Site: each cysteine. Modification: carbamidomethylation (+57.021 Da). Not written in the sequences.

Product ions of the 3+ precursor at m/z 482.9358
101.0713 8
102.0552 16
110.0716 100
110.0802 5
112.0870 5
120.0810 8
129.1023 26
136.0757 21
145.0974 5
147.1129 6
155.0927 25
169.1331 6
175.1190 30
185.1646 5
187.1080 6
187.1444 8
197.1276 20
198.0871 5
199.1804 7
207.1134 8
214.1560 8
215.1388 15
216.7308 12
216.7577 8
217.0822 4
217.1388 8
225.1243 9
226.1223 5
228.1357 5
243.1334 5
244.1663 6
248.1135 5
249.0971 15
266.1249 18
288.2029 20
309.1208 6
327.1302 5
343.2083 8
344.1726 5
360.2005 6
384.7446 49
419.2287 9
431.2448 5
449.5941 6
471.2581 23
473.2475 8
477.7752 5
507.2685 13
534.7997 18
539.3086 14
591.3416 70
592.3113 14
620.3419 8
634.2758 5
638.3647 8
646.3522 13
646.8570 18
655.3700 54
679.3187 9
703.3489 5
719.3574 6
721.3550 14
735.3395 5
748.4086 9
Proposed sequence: HQLNADIVGRPAR - very high, 99%
Matched intensity: 49% | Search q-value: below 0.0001
Ion assignments: 175.1190 -> y1; 343.2083 -> y3; 384.7446 -> y7(2+); 477.7752 -> y9(2+); 534.7997 -> y10(2+); 591.3416 -> y11(2+); 655.3700 -> y12(2+); 266.1249 -> b2; 679.3187 -> b6; 539.3086 -> y5-17; 646.8570 -> y12-17(2+); 248.1135 -> b2-18; 249.0971 -> b2-17; 228.1357 -> int. LN; 101.0713 -> imm(Q); 110.0716 -> imm(H); 112.0870 -> imm(R-17)

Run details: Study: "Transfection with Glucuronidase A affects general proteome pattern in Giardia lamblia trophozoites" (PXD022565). The analysed material came from Giardia duodenalis assemblage B. Sample details: strain: WBC6; material: trophozoites; genotype: wild type (untransfected); medium: modified TYI-S-33. The digestion used trypsin. Which instrument and fragmentation? Q Exactive HF and HCD.